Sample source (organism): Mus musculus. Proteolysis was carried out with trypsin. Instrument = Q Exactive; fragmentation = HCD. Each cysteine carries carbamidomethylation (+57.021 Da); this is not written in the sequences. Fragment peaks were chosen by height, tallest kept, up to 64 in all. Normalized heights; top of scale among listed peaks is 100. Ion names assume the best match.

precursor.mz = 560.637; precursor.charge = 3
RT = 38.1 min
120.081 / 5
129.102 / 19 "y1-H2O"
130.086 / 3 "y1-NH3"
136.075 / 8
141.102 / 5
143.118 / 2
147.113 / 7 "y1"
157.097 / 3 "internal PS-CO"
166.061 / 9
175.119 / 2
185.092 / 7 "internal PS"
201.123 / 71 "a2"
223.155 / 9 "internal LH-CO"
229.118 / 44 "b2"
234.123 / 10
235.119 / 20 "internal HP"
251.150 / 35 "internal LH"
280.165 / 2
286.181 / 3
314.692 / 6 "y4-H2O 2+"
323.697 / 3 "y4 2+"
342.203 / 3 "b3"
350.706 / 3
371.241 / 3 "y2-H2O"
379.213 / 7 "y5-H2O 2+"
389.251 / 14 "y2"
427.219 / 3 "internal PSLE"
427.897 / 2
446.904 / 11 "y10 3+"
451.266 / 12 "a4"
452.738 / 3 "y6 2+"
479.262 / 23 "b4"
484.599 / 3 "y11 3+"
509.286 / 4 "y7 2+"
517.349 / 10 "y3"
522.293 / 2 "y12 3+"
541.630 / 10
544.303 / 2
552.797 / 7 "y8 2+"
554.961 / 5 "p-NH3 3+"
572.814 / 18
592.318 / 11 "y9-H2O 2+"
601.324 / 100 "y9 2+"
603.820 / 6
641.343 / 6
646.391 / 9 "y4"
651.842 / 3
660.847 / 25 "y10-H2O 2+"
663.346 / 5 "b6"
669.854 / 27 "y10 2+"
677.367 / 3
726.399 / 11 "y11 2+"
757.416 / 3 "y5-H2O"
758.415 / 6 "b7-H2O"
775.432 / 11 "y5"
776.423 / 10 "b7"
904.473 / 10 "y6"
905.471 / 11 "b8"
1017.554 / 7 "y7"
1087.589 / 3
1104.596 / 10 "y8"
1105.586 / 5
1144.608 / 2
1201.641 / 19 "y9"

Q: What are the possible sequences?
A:
- DLLHPSLEEEKK[+114.0429]K (confidence 0.98)